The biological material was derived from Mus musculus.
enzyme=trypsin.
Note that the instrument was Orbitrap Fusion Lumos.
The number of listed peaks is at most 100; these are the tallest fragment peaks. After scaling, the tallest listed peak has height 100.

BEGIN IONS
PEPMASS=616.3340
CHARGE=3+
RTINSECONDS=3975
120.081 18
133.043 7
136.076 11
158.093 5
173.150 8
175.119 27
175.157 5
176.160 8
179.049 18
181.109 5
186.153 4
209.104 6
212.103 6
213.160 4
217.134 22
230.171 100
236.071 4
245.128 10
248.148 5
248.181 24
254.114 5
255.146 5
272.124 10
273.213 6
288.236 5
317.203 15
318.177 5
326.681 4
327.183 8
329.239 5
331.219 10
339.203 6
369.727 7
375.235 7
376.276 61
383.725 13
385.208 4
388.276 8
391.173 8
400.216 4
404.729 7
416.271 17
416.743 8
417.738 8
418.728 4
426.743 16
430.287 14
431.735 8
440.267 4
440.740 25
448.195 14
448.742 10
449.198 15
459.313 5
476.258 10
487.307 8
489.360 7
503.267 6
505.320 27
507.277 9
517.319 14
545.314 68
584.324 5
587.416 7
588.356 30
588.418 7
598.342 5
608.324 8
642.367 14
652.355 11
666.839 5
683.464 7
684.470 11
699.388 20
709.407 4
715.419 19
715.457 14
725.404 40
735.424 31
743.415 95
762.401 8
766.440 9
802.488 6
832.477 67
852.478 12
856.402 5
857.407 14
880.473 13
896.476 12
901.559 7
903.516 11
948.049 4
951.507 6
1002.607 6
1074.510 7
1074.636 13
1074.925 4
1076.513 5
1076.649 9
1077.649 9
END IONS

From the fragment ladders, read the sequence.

A neutral mass of 1845.980 Da follows from the precursor at m/z 616.3340 with charge 3+.

Take water plus a proton (19.018) as the start and read the y series from the C-terminus:
y1 376.276: +357.258 = K(+229.16)
y2 505.320: +129.044 = E
y3 652.355: +147.035 = M(+15.99)
y5 896.476: +244.121 = tentatively F + P, or L/I + M, order unknown
The whole peptide (MH+) lies 950.51 above the last y ion, matching a gap, not read here

For the b series, read from the N-terminus and start from a proton (1.007):
b1 317.203: +316.196 = S with the terminal +229.16
b2 416.271: +99.068 = V
b3 545.314: +129.043 = E
b4 642.367: +97.053 = P
b5 743.415: +101.048 = T
b6 880.473: +137.058 = H
b7 951.507: +71.034 = A

Combined: (tmt)-SVEPTHA[gap 244.121]M(ox)EK(tmt). These steps give only the mass of each gap.

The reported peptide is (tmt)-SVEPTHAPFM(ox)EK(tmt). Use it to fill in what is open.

244.121 = PF (calculated 244.121)
Whole peptide: calculated 1845.970 Da, measured 1845.980.

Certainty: firm
Fragment ions: 120.08 is F immonium; 230.17 is cleaved tag; 317.20 is b1; 326.68 is y3++; 376.28 is y1; 388.28 is a2; 400.22 is y4++; 416.27 is b2; 416.74 is y5-CH4SO++; 431.74 is b6-H2O++; 440.74 is b6++; 448.74 is y5++; 476.26 is b7++; 487.31 is y2-H2O; 505.32 is y2; 517.32 is a3; 545.31 is b3; 588.36 is y3-CH4SO; 642.37 is b4; 652.36 is y3; 715.42 is a5; 725.40 is b5-H2O; 735.42 is y4-CH4SO; 743.42 is b5; 832.48 is y5-CH4SO; 852.48 is a6; 880.47 is b6; 896.48 is y5; 903.52 is y6-CH4SO; 951.51 is b7